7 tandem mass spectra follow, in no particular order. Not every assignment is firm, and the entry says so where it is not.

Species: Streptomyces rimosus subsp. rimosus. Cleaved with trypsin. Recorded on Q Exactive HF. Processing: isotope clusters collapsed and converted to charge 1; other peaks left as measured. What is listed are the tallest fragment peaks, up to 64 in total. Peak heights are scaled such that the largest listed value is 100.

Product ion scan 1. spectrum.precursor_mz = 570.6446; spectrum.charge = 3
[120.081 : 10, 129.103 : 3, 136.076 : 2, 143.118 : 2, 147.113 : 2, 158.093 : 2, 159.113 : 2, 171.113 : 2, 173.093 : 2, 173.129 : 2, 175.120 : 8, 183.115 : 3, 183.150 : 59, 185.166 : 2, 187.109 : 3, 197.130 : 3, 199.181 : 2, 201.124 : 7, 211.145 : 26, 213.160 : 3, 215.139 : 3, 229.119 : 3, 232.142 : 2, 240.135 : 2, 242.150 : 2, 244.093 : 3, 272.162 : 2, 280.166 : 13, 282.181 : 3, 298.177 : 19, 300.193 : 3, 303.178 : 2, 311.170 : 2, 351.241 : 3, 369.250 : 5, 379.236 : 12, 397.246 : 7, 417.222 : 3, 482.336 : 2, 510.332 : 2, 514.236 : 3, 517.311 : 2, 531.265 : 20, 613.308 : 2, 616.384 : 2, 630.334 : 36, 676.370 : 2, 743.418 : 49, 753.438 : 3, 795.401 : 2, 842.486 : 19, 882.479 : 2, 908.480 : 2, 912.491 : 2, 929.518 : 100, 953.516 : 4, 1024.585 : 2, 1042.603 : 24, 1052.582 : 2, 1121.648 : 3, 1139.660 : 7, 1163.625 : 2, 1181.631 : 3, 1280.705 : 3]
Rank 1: GSLTAVEVAEHVTAGLR (0.90)
PTMs: none
Bond coverage: 10 of 16
Protein match: Glycerate 2-kinase (garK, A0ABY3YVX4)
Order not shown by the fragments: G1-T4, T13-L16
Peak labels: 158.09: y1-NH3, 175.12: y1, 240.14: b3-H2O, 517.31: y5, 616.38: y6, 676.37: y13^2+, 753.44: y7, 882.48: y8, 953.52: y9, 1052.58: y10, 1163.63: y11-H2O, 1181.63: y11, 1280.71: y12

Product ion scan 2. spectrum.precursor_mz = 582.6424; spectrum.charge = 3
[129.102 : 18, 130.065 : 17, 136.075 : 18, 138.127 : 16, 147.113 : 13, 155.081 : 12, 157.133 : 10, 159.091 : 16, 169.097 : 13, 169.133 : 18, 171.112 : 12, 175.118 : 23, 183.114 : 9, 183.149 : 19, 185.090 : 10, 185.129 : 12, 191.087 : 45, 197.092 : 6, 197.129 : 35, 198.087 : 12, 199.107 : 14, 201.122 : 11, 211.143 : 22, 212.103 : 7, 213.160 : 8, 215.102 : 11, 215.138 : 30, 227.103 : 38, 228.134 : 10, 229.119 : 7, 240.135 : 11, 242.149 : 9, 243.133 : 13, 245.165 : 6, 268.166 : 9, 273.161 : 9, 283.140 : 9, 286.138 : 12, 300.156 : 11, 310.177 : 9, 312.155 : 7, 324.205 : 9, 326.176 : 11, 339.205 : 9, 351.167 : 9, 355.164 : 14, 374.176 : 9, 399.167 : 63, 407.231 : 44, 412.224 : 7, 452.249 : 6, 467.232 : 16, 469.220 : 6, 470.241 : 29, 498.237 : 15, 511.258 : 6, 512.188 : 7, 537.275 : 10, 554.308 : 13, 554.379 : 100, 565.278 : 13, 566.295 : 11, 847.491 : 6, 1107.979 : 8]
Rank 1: ELPEFPWDVLLPYK (0.90)
PTMs: none
Bond coverage: 6 of 13
Protein match: LL-diaminopimelate aminotransferase (dapL1, A0ABY3YSN7)
Order not shown by the fragments: E1-L2, P3-E4, F5-W7, D8-L11
Peak labels: 129.10: y1-H2O, 136.08: immonium Y, 147.11: y1, 159.09: immonium W, 215.14: a2, 243.13: b2, 310.18: y2, 407.23: y3, 469.22: b4, 847.49: y7

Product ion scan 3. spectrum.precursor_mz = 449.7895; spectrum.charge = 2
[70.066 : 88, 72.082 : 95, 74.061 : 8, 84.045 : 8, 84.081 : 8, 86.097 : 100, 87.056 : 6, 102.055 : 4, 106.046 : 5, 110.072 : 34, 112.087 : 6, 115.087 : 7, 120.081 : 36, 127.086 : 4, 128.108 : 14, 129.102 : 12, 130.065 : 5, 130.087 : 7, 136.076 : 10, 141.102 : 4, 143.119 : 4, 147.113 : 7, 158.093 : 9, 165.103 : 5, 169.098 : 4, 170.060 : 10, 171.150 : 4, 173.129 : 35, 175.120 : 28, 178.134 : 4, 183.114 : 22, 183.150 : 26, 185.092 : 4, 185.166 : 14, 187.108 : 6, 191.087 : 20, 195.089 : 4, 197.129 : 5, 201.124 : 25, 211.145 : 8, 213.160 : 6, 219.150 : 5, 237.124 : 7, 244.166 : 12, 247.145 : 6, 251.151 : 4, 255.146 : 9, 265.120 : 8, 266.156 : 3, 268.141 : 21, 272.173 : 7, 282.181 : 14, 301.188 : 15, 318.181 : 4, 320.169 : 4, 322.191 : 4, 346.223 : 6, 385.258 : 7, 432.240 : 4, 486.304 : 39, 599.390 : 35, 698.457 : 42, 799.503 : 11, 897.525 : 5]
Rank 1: VTVLTLPR (0.99)
PTMs: none
Bond coverage: 7 of 7
Protein match: Major membrane protein I (mmpI3, A0ABY3YTV6)
Order not shown by the fragments: none
Peak labels: 70.07: immonium P, 72.08: immonium V, 74.06: immonium T, 86.10: immonium L/I, 112.09: immonium R-NH3, 158.09: y1-NH3, 173.13: a2, 175.12: y1, 183.11: b2-H2O, 183.15: LP-CO internal, 185.17: VL-CO internal, 201.12: b2, 211.15: LP internal, 213.16: VL internal, 255.15: y2-NH3, 272.17: y2, 282.18: b3-H2O, 385.26: y3, 486.30: y4, 599.39: y5, 698.46: y6, 799.50: y7

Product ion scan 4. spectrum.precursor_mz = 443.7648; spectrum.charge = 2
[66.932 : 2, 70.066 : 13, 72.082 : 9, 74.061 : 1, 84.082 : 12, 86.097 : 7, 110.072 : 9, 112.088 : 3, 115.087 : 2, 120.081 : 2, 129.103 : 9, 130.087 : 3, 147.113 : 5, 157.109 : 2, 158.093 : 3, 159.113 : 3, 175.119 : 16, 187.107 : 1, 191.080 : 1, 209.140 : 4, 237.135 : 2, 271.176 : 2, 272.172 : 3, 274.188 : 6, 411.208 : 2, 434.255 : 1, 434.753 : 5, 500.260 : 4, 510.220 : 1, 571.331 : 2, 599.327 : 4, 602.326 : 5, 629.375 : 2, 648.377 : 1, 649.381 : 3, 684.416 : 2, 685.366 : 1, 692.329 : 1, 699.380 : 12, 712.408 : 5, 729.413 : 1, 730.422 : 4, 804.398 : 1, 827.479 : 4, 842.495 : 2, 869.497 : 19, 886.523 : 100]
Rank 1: RTNQVLR (0.99)
PTMs: none
Bond coverage: 5 of 6
Protein match: CDP-glycerol:poly(Glycerophosphate) glycerophosphotransferase (tagF1, A0ABY3Z5T2)
Order not shown by the fragments: N3-Q4
Peak labels: 72.08: immonium V, 74.06: immonium T, 86.10: immonium L/I, 112.09: immonium R-NH3, 157.11: y1-H2O, 158.09: y1-NH3, 175.12: y1, 271.18: y2-NH3, 500.26: b4, 571.33: a5, 599.33: b5, 629.38: y5, 684.42: a6, 712.41: b6, 730.42: y6, 886.52: parent

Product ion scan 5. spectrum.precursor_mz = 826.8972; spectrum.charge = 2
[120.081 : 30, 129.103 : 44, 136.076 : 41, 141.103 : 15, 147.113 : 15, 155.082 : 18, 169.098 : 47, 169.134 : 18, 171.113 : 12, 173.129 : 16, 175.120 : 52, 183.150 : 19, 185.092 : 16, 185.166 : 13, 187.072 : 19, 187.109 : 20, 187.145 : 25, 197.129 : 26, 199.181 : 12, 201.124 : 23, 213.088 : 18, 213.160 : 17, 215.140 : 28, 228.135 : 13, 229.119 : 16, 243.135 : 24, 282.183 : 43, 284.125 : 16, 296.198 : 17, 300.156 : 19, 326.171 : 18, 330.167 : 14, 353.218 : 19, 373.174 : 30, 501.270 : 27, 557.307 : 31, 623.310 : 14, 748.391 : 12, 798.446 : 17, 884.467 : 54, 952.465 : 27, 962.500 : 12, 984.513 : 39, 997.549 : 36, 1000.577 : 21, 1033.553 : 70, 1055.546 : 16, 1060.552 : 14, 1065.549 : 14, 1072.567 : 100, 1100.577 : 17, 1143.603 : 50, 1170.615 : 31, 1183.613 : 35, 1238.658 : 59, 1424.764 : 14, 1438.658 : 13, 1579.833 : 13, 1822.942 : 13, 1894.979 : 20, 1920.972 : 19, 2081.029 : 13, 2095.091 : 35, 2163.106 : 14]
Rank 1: ITDEELSEIEEFAK (0.90)
PTMs: none
Bond coverage: 6 of 13
Protein match: L-glyceraldehyde 3-phosphate reductase (gpr2, A0ABY3Z027)
Order not shown by the fragments: I1-T2, S7-I9, E10-A13
Peak labels: 120.08: immonium F, 129.10: y1-H2O, 147.11: y1, 187.15: a2, 197.13: b2-H2O, 201.12: y2-NH3, 215.14: b2, 330.17: b3, 623.31: y5, 952.47: y8, 1065.55: y9, 1438.66: y12

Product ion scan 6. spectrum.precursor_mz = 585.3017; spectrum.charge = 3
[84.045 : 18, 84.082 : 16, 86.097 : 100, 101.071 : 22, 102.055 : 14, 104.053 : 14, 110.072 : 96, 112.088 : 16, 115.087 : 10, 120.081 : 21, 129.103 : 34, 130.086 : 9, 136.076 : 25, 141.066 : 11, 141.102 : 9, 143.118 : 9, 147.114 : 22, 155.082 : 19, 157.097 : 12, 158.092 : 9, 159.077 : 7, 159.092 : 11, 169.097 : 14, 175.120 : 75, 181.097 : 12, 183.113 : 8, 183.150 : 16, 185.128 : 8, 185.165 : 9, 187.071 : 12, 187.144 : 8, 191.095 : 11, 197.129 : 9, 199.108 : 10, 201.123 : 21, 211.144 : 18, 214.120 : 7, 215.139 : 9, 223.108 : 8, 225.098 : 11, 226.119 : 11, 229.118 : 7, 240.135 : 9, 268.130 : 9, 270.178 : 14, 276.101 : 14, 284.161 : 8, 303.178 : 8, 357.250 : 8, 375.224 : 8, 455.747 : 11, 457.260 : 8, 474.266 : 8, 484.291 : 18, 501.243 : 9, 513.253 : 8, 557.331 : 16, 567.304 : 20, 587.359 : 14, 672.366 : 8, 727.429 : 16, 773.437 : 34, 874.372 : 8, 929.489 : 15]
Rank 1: VGGAGDGTPIGVATYHGPK (0.60)
Peak labels: 84.08: immonium K-NH3, 86.10: immonium L/I, 110.07: immonium H, 129.10: a2, 130.09: y1-NH3, 136.08: immonium Y, 147.11: y1, 157.10: b2, 214.12: b3, 284.16: y3-NH3, 929.49: y9

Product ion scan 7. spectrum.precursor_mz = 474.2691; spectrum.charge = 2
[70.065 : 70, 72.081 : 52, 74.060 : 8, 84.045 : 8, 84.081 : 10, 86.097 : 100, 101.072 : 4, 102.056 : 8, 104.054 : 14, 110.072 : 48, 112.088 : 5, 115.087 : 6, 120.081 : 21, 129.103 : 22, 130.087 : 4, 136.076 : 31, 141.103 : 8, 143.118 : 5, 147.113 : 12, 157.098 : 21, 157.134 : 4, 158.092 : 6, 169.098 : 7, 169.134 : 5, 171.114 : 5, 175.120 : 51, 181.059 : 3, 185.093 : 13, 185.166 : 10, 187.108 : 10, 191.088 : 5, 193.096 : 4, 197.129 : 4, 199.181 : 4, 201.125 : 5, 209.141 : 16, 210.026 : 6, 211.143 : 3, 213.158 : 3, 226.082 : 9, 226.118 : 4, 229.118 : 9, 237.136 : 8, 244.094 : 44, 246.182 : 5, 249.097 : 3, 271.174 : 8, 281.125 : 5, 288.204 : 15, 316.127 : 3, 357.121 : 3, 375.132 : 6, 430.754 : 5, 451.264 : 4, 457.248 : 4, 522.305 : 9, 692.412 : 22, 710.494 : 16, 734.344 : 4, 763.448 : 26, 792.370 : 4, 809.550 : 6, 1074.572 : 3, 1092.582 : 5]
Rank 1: SPAGLAYLR (0.99)
PTMs: none
Bond coverage: 7 of 8
Protein match: Cystathionine gamma-synthase (metB3, A0ABY3ZDI7)
Order not shown by the fragments: G4-L5
Peak labels: 70.07: immonium P, 86.10: immonium L/I, 112.09: immonium R-NH3, 136.08: immonium Y, 141.10: PA-CO internal, 143.12: GL-CO internal, 157.10: a2, 158.09: y1-NH3, 169.10: PA internal, 171.11: GL internal, 175.12: y1, 185.09: b2, 226.12: PAG internal, 271.17: y2-NH3, 288.20: y2, 430.75: y8^2+, 451.26: y3, 522.31: y4, 692.41: y6, 763.45: y7